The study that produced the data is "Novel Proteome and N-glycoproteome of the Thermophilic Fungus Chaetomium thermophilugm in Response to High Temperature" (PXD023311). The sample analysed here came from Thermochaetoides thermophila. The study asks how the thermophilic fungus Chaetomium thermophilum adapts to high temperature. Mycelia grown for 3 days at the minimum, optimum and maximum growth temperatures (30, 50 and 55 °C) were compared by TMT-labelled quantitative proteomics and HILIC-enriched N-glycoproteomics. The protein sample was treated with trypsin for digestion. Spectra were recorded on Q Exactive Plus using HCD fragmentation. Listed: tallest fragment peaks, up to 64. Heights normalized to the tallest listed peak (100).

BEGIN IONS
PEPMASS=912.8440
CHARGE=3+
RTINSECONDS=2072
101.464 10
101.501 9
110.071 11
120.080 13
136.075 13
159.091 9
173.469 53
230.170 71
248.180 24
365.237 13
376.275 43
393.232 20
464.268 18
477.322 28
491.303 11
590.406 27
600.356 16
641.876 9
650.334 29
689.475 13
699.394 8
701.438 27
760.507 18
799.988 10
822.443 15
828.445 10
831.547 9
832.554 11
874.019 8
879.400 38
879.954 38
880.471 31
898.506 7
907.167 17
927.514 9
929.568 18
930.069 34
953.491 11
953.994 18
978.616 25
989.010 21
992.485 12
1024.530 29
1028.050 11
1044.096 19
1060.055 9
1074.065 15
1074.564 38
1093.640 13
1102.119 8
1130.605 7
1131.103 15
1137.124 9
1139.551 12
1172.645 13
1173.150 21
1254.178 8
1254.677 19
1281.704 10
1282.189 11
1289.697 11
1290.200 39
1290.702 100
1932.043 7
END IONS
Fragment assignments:
376.28  y1 +K(tmt)
477.32  y2 +T
590.41  y3 +I
689.48  y4 +V
760.51  y5 +A
831.55  y6 +A
978.62  y7 +F
1093.64  y8 +D
929.57  y12^2
1044.10  y14^2 +ND
1137.12  y16^2 +AD
1172.65  y17^2 +A
393.23  b1 +(tmt)-Y
464.27  b2 +A
650.33  b4 +AD
879.40  b6 +ND
992.49  b7 +L
1139.55  b8 +F
822.44  b10^2 +FK(tmt)
879.95  b11^2 +D
953.49  b12^2 +F
989.01  b13^2 +A
1024.53  b14^2 +A
1074.07  b15^2 +V
1130.61  b16^2 +I
365.24  a1
907.17  p-NH3^3
120.08  Imm-F
136.08  Imm-Y
230.17  intact tag
930.07  y12^2 M+1
953.99  b12^2 M+1
1074.56  b15^2 M+1
1131.10  b16^2 M+1
1173.15  y17^2 M+1
Proposed peptide: (tmt)-YAADNDLFFK(tmt)DFAAVITK(tmt) [almost certain]
Formula: C121[13C]12H201N24[15N]3O34; Monoisotopic mass: 2735.5143 Da; Mass error: -1.5 ppm; Cleavages seen: 14 of 17; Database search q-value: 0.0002; Protein match: Peroxidase (CTHT_0054130, G0SBM7); Residues: 316-333; Organism: Chaetomium thermophilum